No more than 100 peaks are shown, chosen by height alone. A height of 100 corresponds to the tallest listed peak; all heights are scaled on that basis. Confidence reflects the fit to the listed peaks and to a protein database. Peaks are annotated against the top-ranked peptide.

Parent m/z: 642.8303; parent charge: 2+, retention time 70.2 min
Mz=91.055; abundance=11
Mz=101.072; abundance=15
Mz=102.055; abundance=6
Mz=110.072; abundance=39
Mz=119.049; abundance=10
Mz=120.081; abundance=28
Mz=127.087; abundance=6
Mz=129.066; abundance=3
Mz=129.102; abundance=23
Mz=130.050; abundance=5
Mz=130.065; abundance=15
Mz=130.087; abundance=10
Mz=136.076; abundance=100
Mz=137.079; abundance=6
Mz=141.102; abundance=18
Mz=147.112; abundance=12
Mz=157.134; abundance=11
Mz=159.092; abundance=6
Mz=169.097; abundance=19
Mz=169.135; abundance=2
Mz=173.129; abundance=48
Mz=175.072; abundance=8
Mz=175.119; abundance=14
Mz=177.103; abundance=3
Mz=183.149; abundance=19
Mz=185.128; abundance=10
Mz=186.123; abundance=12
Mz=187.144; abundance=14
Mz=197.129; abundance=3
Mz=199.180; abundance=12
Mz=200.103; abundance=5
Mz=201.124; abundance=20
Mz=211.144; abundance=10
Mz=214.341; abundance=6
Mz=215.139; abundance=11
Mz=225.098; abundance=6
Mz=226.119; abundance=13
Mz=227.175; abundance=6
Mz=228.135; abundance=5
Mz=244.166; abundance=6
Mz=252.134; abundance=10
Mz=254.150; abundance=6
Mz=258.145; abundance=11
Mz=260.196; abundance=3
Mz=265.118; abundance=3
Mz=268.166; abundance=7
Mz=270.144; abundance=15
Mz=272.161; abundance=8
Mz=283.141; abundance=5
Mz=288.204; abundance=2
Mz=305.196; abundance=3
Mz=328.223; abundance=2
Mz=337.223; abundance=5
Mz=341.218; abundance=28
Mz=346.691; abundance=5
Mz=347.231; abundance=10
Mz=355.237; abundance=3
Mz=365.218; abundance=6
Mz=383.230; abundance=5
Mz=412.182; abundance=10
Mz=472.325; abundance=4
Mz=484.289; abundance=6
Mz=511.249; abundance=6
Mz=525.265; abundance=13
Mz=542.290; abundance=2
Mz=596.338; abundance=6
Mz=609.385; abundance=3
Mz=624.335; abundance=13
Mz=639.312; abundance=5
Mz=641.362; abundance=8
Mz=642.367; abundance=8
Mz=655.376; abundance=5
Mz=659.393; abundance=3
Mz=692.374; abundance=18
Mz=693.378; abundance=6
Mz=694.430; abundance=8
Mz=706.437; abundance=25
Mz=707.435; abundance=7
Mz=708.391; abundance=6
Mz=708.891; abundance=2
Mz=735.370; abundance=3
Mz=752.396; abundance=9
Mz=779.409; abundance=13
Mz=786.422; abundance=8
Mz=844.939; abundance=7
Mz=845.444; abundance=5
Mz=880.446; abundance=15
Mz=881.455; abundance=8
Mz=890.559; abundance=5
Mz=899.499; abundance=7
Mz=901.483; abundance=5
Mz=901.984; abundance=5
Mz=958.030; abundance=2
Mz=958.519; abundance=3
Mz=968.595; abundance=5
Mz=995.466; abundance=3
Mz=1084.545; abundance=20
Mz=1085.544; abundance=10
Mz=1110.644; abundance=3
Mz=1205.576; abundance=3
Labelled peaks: 173.13 a2, 120.08 immonium F, 1084.55 y10, 201.12 b2, 692.37 y6, 175.12 y1, 779.41 y7, 258.15 b3, 1085.54 y10 iso1, 693.38 y6 iso1, 346.69 y6++
Possible sequences: {"SLGFTSPFSVSR": "99%"}
Molecular formula: C58H89N15O18 | Precursor mass error: -3.9 ppm | Bonds covered: 5 of 11 | Observed mass: 1283.646 Da

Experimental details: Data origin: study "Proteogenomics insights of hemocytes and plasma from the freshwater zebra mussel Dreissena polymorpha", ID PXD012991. The specimen is from Dreissena polymorpha. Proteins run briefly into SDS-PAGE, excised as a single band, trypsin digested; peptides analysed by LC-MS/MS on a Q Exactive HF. The digest was prepared with trypsin.